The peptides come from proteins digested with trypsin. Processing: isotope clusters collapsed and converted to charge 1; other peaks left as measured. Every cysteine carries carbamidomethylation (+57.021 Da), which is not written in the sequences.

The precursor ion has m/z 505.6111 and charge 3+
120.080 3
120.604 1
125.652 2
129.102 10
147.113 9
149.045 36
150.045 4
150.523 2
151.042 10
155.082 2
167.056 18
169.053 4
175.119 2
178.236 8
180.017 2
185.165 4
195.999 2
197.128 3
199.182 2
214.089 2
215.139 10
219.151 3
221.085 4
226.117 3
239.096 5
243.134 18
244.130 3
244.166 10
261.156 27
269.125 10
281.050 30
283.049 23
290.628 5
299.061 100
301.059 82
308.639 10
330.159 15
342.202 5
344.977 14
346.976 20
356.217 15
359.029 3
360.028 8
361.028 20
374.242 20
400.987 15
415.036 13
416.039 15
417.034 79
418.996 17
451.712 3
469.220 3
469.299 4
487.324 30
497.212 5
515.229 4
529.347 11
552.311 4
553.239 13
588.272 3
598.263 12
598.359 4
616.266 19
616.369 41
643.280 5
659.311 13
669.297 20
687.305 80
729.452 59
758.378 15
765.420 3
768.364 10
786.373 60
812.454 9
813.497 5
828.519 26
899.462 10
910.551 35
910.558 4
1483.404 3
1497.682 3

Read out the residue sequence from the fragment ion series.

The 3+ precursor at m/z 505.6111 corresponds to a neutral mass of 1513.811 Da.

Reading the y ions from the C-terminus, with water plus a proton (19.018) as the start:
y1 147.113: +128.095 = K
y2 261.156: +114.043 = N
y3 374.242: +113.086 = L/I
y4 487.324: +113.082 = L/I
y5 616.369: +129.045 = E
y6 729.452: +113.083 = L/I
y7 828.519: +99.067 = V
Subtracting the last y ion from MH+: 686.30 = an unread stretch

Reading from the N-terminal end, the b series starts at a proton (1.007):
b 616.266: +615.259 = an unread stretch
b 687.305: +71.039 = A
b 786.373: +99.068 = V
b 899.462: +113.089 = L/I

The steps fix <615.259>AVLELLNK, where a mass stands for residues that they leave open. I and L are not distinguished.

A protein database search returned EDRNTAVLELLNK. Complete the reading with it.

615.259: EDRNT, 615.261 by calculation
Calculated mass 1513.810 Da; observed 1513.811 Da.

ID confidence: 0.99
Assignments:
  147.11 y1
  261.16 y2
  374.24 y3
  487.32 y4
  244.17 y4 2+
  616.37 y5
  729.45 y6
  828.52 y7
  616.27 b5
  308.64 b5 2+
  687.31 b6
  786.37 b7
  899.46 b8
  129.10 y1-H2O
  244.13 y2-NH3
  598.36 y5-H2O
  497.21 b4-H2O
  598.26 b5-H2O
  669.30 b6-H2O
  768.36 b7-H2O
  588.27 a5
  659.31 a6
  758.38 a7
  342.20 VLE internal
  356.22 LEL internal
  469.30 LELL internal